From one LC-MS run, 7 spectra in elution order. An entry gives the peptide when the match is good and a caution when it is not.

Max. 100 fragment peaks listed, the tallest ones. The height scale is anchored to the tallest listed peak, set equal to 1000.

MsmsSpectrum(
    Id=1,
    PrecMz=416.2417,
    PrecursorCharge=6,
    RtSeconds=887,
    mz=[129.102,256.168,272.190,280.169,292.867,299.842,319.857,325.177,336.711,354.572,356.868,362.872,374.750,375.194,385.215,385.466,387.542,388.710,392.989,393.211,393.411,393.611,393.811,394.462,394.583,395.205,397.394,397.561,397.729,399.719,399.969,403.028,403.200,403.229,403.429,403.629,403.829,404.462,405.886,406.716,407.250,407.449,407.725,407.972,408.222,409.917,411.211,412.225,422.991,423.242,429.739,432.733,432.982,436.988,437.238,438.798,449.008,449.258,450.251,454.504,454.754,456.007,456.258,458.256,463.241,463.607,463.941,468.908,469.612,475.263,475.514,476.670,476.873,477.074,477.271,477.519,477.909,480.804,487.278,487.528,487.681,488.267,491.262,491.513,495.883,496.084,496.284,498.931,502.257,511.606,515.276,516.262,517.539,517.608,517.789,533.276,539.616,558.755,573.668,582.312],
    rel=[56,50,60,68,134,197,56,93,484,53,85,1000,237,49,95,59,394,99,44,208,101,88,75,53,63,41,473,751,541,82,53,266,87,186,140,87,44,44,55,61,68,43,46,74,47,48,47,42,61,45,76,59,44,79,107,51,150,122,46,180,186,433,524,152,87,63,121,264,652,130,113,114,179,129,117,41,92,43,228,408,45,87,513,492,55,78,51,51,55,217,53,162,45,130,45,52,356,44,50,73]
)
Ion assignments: none
Proposed peptides: not identified

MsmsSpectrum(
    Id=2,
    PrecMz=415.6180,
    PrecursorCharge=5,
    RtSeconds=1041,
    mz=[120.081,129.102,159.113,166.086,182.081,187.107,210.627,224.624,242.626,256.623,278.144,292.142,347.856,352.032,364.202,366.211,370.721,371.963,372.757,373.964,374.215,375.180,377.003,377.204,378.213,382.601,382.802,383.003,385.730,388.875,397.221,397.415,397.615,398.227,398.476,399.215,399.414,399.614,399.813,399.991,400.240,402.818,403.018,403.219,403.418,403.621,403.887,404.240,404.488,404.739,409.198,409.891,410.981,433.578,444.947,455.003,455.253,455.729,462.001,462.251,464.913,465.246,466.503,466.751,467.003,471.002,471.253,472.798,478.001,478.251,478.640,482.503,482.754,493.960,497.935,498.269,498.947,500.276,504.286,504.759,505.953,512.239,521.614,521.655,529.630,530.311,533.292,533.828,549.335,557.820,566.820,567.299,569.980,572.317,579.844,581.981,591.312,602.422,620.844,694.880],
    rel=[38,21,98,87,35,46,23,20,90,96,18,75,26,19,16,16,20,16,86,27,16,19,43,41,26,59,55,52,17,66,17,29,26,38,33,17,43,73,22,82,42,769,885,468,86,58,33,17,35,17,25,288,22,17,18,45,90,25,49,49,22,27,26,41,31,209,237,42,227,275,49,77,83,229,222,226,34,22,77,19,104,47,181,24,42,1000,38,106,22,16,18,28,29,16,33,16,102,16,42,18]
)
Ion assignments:
m/z 166.086: y1 +F
m/z 504.759: y8²⁺
m/z 388.875: y9³⁺ +R
m/z 464.913: y11³⁺ +ID
m/z 497.935: y12³⁺ +V
m/z 521.614: y13³⁺ +A
m/z 567.299: y14³⁺ +H
m/z 375.180: b3 +RAM(ox)
m/z 512.239: b4 +H
m/z 256.623: b4²⁺
m/z 292.142: b5²⁺ +A
m/z 455.729: b8²⁺ +VID
m/z 591.312: b15³⁺
m/z 402.818: p-CH4SO⁵⁺
m/z 120.081: imm F
m/z 403.018: p-CH4SO⁵⁺ 13C
m/z 403.219: p-CH4SO⁵⁺ 13C2
m/z 403.418: p-CH4SO⁵⁺ 13C3
m/z 465.246: y11³⁺ 13C
m/z 498.269: y12³⁺ 13C
Proposed peptides:
  RAM(ox)HAVIDRQRNHGIHF, probability 50%

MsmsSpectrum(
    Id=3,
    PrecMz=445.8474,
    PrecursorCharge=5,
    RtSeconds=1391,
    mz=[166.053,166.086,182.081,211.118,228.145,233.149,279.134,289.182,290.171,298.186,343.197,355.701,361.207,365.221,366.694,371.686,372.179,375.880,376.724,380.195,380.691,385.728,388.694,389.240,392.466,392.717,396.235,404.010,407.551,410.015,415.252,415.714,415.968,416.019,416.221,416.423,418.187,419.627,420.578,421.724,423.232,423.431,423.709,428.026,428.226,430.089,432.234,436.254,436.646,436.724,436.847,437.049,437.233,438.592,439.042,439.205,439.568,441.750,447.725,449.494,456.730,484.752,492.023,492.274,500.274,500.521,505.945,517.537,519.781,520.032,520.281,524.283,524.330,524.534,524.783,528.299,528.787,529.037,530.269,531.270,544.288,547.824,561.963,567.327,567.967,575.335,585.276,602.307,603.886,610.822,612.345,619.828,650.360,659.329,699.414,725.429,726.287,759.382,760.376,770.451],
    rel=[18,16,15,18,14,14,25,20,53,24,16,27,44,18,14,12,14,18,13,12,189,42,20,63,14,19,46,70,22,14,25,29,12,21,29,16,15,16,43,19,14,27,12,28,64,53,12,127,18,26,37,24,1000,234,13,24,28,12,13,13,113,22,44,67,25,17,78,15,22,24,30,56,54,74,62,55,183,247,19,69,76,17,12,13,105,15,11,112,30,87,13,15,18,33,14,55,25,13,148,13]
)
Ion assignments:
m/z 389.240: y3 +KEL
m/z 438.592: y12³⁺
m/z 505.945: y14³⁺ +SD
m/z 544.288: y15³⁺ +D
m/z 567.967: y16³⁺ +A
m/z 228.145: b2 +AR
m/z 396.235: b4 +PA
m/z 524.330: b5 +K
m/z 298.186: b6²⁺ +A
m/z 355.701: b7²⁺ +D
m/z 456.730: b9²⁺ +SD
m/z 437.233: b13³⁺
m/z 211.118: b2-NH3
m/z 289.182: b6-H2O²⁺
m/z 447.725: b9-H2O²⁺
Proposed peptides:
  ARPAKADSDAGRITRQAAKEL, probability 90%
Theoretical neutral mass: 2224.2036 Da | From protein: VHS domain-containing protein (CHLRE_13g585100v5, A0A2K3D0P9) | Protein positions: 124-144

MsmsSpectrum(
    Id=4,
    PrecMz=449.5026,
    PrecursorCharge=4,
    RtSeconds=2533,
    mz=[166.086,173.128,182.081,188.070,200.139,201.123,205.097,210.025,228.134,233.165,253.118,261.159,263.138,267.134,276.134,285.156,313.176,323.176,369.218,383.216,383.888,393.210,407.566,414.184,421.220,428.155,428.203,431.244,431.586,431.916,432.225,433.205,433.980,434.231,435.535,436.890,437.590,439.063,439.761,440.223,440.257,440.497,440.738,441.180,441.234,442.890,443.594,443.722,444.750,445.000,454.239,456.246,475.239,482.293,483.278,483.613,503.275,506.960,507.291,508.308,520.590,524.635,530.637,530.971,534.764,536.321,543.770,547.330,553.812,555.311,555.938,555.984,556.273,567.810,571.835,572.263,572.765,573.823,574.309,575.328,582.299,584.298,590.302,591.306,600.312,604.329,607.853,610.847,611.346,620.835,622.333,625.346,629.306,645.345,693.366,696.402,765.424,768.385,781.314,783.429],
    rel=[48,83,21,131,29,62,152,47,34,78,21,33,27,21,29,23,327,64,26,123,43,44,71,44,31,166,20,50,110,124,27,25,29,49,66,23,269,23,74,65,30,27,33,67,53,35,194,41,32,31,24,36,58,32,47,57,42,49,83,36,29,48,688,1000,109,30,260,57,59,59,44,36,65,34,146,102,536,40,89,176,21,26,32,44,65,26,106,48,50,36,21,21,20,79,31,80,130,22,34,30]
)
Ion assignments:
m/z 205.097: y1 +W
m/z 276.134: y2 +A
m/z 503.275: y4 +RA
m/z 574.309: y5 +A
m/z 645.345: y6 +A
m/z 323.176: y6²⁺
m/z 482.293: b9²⁺
m/z 575.328: b11²⁺ +GE
m/z 383.888: b11³⁺
m/z 610.847: b12²⁺ +A
m/z 407.566: b12³⁺
m/z 431.244: b13³⁺ +A
m/z 483.278: b14³⁺ +R
m/z 506.960: b15³⁺ +A
m/z 530.637: b16³⁺ +A
m/z 444.750: p-H2O⁴⁺
m/z 445.000: p-NH3⁴⁺
m/z 483.613: b14³⁺ 13C
m/z 507.291: b15³⁺ 13C
m/z 530.971: b16³⁺ 13C
m/z 611.346: b12²⁺ 13C
Proposed peptides:
  RAVPQLRAAGEAARAAW via the M+1 peak, probability 90%
Theoretical neutral mass: 1792.9809 Da | From protein: RNA-polymerase II-associated protein 3-like C-terminal domain-containing protein (CHLRE_12g556100v5, A0A2K3D5T6) | Protein positions: 692-708

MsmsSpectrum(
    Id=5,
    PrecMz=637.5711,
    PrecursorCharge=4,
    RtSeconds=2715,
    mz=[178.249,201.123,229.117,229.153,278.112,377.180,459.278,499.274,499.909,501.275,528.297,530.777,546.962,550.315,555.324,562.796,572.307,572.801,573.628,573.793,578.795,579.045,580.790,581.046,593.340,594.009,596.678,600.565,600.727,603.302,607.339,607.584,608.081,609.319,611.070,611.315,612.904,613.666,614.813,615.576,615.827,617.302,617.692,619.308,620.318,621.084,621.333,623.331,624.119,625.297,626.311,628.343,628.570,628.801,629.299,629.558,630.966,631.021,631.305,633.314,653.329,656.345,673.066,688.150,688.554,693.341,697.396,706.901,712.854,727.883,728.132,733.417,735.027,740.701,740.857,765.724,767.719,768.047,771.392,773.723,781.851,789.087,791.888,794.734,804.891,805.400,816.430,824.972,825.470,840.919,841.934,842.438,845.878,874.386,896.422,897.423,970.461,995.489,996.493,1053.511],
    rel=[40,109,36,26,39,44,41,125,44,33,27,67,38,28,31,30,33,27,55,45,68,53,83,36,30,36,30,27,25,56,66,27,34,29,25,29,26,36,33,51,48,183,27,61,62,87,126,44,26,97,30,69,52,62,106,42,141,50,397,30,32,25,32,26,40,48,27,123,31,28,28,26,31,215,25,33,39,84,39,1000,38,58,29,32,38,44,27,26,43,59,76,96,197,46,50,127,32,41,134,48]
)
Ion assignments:
m/z 804.891: y14²⁺
m/z 897.423: y17²⁺ +GGA
m/z 740.701: y21³⁺
m/z 773.723: y22³⁺ +V
m/z 229.117: b2 +DI
m/z 555.324: b5 +VAR
m/z 562.796: b12²⁺
m/z 970.461: b19²⁺
m/z 794.734: b23³⁺
m/z 201.123: a2
m/z 633.314: p-NH3⁴⁺
m/z 805.400: y14²⁺ 13C
Proposed peptides:
  DIVARAQGGANAGHTIYDETGRKF, probability 60%

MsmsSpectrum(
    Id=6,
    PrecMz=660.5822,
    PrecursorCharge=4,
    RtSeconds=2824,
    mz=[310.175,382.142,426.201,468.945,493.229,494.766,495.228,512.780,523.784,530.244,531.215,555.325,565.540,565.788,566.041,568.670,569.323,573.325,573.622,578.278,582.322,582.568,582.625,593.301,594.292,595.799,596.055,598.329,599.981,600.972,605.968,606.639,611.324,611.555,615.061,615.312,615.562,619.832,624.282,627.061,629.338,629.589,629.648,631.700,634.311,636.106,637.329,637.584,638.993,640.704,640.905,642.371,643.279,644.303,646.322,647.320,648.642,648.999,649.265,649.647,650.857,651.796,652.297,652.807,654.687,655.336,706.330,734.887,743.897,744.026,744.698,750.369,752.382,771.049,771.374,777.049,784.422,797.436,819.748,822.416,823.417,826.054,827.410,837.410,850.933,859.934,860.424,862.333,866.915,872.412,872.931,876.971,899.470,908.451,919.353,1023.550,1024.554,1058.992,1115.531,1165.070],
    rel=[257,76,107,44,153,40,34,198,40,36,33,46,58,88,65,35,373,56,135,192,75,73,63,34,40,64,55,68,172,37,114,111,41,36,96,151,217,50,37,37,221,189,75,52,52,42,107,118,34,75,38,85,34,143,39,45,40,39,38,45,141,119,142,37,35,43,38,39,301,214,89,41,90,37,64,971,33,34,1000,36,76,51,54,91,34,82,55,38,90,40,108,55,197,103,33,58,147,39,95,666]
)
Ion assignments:
m/z 310.175: y2 +KY
m/z 752.382: y6
m/z 823.417: y7 +A
m/z 827.410: y25³⁺
m/z 837.410: b18²⁺
m/z 872.931: b19²⁺ +A
m/z 908.451: b20²⁺ +A
m/z 605.968: b20³⁺
m/z 629.648: b21³⁺ +A
m/z 1058.992: b23²⁺ +DD
m/z 706.330: b23³⁺
m/z 1115.531: b24²⁺ +L
m/z 744.026: b24³⁺
m/z 1165.070: b25²⁺ +V
m/z 777.049: b25³⁺
m/z 819.748: b26³⁺ +K
m/z 426.201: b5-NH3
Proposed peptides:
  SANVAVRSSGSSNAKDAAAAADDLVKY via the M+1 peak, probability 75%

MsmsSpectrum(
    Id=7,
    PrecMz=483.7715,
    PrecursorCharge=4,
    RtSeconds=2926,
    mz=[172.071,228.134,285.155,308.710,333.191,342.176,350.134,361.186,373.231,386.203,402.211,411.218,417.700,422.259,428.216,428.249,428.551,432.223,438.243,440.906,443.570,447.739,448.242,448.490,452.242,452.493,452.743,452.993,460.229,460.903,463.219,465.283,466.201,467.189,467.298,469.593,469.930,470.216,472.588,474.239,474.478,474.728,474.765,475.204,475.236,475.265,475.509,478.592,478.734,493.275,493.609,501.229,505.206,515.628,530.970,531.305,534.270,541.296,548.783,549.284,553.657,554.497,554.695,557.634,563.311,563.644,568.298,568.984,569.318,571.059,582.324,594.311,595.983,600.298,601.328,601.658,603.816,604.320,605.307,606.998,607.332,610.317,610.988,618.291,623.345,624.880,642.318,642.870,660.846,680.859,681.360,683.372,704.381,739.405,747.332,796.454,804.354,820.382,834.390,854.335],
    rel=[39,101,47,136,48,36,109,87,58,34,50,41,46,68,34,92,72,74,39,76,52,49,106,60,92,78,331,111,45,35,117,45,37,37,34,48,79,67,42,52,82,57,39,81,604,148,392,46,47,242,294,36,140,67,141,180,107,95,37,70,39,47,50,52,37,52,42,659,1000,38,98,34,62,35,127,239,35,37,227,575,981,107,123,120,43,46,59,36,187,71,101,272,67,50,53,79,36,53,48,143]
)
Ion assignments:
m/z 308.710: y5²⁺
m/z 373.231: y6²⁺ +E
m/z 469.593: y12³⁺
m/z 739.405: y13²⁺ +A
m/z 493.275: y13³⁺
m/z 530.970: y14³⁺ +L
m/z 568.984: y15³⁺ +N
m/z 606.998: y16³⁺ +N
m/z 228.134: b2 +IN
m/z 342.176: b3 +N
m/z 594.311: b11²⁺
m/z 469.930: y12³⁺ 13C
m/z 493.609: y13³⁺ 13C
m/z 531.305: y14³⁺ 13C
m/z 569.318: y15³⁺ 13C
m/z 607.332: y16³⁺ 13C
Proposed peptides:
  INNLAFGRSVDETKRVL, probability 45%

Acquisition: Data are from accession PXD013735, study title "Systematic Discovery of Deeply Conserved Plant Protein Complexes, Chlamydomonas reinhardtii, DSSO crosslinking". Species: Chlamydomonas reinhardtii. Sample details: run type: fraction series; strain: UTEX 90; material: whole-cell native extract; treatment: DSSO crosslinking (0.5 mM, 1 hour); extract: size exclusion chromatography fraction of native extract; fraction: SEC fraction 19. Peptides were produced with chymotrypsin as the protease. Peptides were fragmented with CID and the spectra were recorded on Orbitrap Fusion Lumos.